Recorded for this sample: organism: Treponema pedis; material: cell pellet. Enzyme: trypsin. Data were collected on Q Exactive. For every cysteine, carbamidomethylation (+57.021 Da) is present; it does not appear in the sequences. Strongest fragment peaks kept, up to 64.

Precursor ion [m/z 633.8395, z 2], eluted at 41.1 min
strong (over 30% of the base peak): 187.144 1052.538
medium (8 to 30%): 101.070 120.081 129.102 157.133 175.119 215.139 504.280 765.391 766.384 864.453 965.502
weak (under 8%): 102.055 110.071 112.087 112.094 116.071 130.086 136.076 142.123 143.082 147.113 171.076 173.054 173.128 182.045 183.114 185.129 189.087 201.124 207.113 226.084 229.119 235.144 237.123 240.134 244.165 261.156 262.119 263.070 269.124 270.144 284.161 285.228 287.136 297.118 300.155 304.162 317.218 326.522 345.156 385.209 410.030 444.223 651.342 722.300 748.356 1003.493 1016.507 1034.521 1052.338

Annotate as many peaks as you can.
y1 +R (175.119) | y2 +E (304.162) | y4 +TV (504.280) | y5 +F (651.342) | y6 +N (765.391) | y8 +TV (965.502) | y9 +S (1052.538) | b2 +TL (215.139) | b8 (864.453) | y2-NH3 (287.136) | y6-NH3 (748.356) | y9-H2O (1034.521) | b3-H2O (284.161) | b4-H2O (385.209) | a2 (187.144) | internal ST-H2O (171.076) | internal LS-CO (173.128) | internal LS-H2O (183.114) | internal ST (189.087) | internal LS (201.124) | internal VE (229.119) | internal NF (262.119) | immonium E (102.055) | immonium R-NH3 (112.087) | immonium F (120.081)

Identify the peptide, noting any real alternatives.
TLSTVNFTVER
P(correct): 99%